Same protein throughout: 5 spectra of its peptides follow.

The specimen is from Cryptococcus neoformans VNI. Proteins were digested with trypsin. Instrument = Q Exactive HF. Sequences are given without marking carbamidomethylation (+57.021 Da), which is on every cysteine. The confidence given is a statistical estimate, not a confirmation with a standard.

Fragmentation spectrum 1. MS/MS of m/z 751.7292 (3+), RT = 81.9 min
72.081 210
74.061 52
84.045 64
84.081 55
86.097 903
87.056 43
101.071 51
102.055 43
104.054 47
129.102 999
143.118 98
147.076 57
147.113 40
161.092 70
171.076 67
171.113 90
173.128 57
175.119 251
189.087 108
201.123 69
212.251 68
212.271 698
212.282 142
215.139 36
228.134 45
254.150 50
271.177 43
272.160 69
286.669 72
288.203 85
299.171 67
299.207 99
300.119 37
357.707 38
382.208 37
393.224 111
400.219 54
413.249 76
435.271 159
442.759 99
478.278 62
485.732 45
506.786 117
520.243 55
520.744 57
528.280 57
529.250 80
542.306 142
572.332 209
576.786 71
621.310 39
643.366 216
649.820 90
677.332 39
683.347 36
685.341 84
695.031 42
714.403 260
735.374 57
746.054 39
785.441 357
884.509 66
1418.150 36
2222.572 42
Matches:
1. GLKNDNQEASIAGAVAAAHFIR, confident, 99%
Labelled peaks:
72.081,imm. V
84.045,imm. E-H2O
84.081,imm. K-NH3
86.097,imm. L/I
87.056,imm. N
101.071,imm. Q
102.055,imm. E
143.118,a2
171.113,b2
173.128,SI-CO internal
175.119,y1
201.123,SI internal
228.134,GAV internal
254.150,ASI-H2O internal
271.177,y2-NH3
272.160,ASI internal
286.669,y4(2+)
288.203,y2
299.171,AGAV internal
299.207,b3
357.707,y6(2+)
393.224,y7(2+)
413.249,b4
435.271,y3
442.759,y8(2+)
478.278,y9(2+)
485.732,b9(2+)
506.786,y10(2+)
520.243,b10-H2O(2+)
520.744,b10-H2O(2+) 13C
528.280,b5
529.250,b10(2+)
542.306,y11(2+)
572.332,y4
576.786,b11-H2O(2+)
621.310,b12(2+)
643.366,y5
649.820,b13(2+)
685.341,b14(2+)
695.031,y20(3+)
714.403,y6
746.054,parent-NH3(3+)
785.441,y7
884.509,y8

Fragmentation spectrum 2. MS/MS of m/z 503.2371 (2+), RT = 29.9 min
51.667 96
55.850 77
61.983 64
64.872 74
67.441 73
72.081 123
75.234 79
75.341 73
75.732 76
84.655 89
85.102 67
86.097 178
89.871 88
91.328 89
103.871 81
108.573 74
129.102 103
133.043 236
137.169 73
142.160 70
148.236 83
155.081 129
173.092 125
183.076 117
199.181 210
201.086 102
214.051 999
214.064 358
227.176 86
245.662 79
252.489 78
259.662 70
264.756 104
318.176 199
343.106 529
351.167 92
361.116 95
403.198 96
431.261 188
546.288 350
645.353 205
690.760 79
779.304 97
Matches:
1. EACVDLGNK, confident, 99%
Labelled peaks:
72.081,imm. V
86.097,imm. L/I
129.102,y1-H2O
133.043,imm. C(cam)
173.092,a2
183.076,b2-H2O
201.086,b2
318.176,y3
343.106,b3-H2O
361.116,b3
403.198,y7(2+)
431.261,y4
546.288,y5
645.353,y6

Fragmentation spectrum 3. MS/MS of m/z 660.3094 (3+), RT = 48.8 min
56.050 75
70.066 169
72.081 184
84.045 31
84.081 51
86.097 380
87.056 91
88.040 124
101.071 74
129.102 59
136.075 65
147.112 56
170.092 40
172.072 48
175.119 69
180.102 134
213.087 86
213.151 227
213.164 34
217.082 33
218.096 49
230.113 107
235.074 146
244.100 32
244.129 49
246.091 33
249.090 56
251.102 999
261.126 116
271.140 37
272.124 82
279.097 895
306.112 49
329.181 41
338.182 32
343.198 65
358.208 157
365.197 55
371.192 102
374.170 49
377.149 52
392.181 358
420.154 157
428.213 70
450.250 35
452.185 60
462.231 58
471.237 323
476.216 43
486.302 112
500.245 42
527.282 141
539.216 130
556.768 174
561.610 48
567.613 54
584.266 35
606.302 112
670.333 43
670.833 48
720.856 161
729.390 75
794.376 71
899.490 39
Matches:
1. DYLM[Oxidation]TQVGNPDGADKPNK, confident, 99%
Labelled peaks:
70.066,imm. P
72.081,imm. V
84.045,imm. Q-NH3
84.081,imm. K-NH3
86.097,imm. L/I
87.056,imm. N
88.040,a1
101.071,imm. Q
129.102,y1-H2O
136.075,imm. Y
147.112,y1
172.072,GN internal
213.087,PD internal
230.113,TQ internal
244.129,y2-NH3
249.090,M[Oxidation]T internal
251.102,a2
261.126,LM[Oxidation] internal
271.140,VGN internal
279.097,b2
329.181,TQV internal
358.208,y3
365.197,y7(2+)
374.170,b3-H2O
377.149,M[Oxidation]TQ internal
392.181,b3
462.231,y9-H2O(2+)
471.237,y9(2+)
476.216,M[Oxidation]TQV internal
486.302,y4
539.216,b4
556.768,y11(2+)
567.613,y16(3+)
584.266,PDGADK internal
606.302,y12(2+)
670.333,y13(2+)
670.833,y13(2+) 13C
720.856,y14(2+)
729.390,y7
794.376,y15(2+)

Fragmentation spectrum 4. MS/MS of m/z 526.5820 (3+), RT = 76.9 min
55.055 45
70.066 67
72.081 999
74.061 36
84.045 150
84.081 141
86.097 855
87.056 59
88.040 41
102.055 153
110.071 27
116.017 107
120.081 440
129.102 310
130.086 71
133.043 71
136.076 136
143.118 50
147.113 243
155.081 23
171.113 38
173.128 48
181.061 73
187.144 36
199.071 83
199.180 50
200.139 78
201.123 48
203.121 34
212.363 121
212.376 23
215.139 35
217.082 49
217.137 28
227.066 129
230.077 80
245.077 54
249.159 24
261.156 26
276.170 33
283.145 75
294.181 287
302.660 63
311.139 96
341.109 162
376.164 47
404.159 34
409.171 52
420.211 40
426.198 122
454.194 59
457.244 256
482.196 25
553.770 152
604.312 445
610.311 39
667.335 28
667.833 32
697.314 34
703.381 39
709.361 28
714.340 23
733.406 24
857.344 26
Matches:
1. EDNIKDCVFYFK, confident, 99%
Labelled peaks:
72.081,imm. V
74.061,y1(2+)
84.045,imm. E-H2O
84.081,imm. K-NH3
86.097,imm. L/I
87.056,imm. N
88.040,imm. D
102.055,a1
120.081,imm. F
129.102,y1-H2O
130.086,y1-NH3
133.043,imm. C(cam)
136.076,imm. Y
147.113,y1
217.082,a2
227.066,b2-H2O
230.077,DN internal
245.077,b2
276.170,y2-H2O
283.145,FY-CO internal
294.181,y2
302.660,y4(2+)
311.139,FY internal
341.109,b3-H2O
404.159,KDC internal
454.194,b4-H2O
457.244,y3
553.770,y8(2+)
604.312,y4
610.311,y9(2+)
667.335,y10(2+)
667.833,y10(2+) 13C
697.314,b6-H2O
703.381,y5
857.344,b7-H2O

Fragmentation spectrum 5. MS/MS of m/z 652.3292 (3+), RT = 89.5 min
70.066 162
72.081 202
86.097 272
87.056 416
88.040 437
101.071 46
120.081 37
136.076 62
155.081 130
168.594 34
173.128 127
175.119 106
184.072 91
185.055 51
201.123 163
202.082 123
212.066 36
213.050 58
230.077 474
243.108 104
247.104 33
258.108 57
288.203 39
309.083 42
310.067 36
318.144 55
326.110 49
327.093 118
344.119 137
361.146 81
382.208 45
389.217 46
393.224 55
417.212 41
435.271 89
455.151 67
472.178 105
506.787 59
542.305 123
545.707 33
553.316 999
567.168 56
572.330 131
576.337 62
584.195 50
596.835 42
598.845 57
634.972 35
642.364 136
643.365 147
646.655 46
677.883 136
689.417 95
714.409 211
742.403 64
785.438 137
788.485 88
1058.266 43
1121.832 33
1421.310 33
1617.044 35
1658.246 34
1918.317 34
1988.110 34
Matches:
1. NDNQEASIAGAVAAAHFIR, confident, 99%
Labelled peaks:
72.081,imm. V
86.097,imm. L/I
87.056,a1
88.040,imm. D
101.071,imm. Q
120.081,imm. F
173.128,SI-CO internal
175.119,y1
201.123,SI internal
202.082,a2
212.066,b2-H2O
213.050,b2-NH3
230.077,b2
243.108,NQ internal
258.108,QE internal
288.203,y2
326.110,b3-H2O
327.093,b3-NH3
344.119,b3
393.224,y7(2+)
435.271,y3
455.151,b4-NH3
472.178,b4
506.787,y10(2+)
542.305,y11(2+)
572.330,y4
584.195,b5-NH3
598.845,y12(2+)
642.364,y13(2+)
643.365,y5
646.655,parent-NH3(3+)
677.883,y14(2+)
714.409,y6
742.403,y15(2+)
785.438,y7

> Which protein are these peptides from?
Fructose-bisphosphate aldolase (CNAG_06770, J9VI18).

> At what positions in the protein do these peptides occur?
GLKNDNQEASIAGAVAAAHFIR (73-94), NDNQEASIAGAVAAAHFIR (76-94), EDNIKDCVFYFK (151-162), DYLMTQVGNPDGADKPNK (309-326), EACVDLGNK (348-356).

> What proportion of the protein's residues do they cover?
Covered residues: 61/359 (17%).